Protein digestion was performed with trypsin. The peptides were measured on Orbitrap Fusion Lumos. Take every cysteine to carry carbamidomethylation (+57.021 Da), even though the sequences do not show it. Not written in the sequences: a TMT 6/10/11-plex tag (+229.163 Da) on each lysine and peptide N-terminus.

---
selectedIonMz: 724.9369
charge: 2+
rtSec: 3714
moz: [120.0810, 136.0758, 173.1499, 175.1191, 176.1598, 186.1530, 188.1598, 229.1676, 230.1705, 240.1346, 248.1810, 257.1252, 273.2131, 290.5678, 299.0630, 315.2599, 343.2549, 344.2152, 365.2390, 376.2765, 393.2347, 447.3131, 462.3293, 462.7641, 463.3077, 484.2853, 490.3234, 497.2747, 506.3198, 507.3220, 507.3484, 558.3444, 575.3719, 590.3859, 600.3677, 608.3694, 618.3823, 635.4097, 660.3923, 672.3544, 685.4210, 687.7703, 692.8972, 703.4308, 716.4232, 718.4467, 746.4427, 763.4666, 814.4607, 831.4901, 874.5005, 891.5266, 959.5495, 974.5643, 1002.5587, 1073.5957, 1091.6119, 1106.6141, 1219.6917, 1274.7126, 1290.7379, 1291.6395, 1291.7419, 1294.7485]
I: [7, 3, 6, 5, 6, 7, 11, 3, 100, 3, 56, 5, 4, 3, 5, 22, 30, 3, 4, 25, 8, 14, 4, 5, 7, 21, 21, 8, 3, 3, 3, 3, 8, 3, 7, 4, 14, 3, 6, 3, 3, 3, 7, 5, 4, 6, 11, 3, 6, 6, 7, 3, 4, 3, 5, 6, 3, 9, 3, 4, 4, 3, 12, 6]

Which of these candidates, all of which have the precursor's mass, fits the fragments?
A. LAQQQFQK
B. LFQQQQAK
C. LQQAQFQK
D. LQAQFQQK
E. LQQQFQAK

The answer is B. The counts of b and y ions that match are 4 for A, 14 for B, 4 for C, 4 for D and 8 for E.

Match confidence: 99%
Fragment assignments: {"230.1705": "whole tag", "343.2549": "b1", "376.2765": "y1", "315.2599": "a1", "490.3234": "b2", "447.3131": "y2", "618.3823": "b3", "746.4427": "b4", "1106.6141": "y7", "575.3719": "y3", "874.5005": "b5", "120.0810": "imm(F)", "600.3677": "b3-H2O", "831.4901": "y5", "718.4467": "a4", "1073.5957": "b7", "814.4607": "y5-NH3", "1002.5587": "b6", "703.4308": "y4", "716.4232": "precursor-NH3^2+", "462.3293": "a2", "959.5495": "y6", "974.5643": "a6", "558.3444": "y3-NH3", "685.4210": "y4-H2O", "590.3859": "a3"}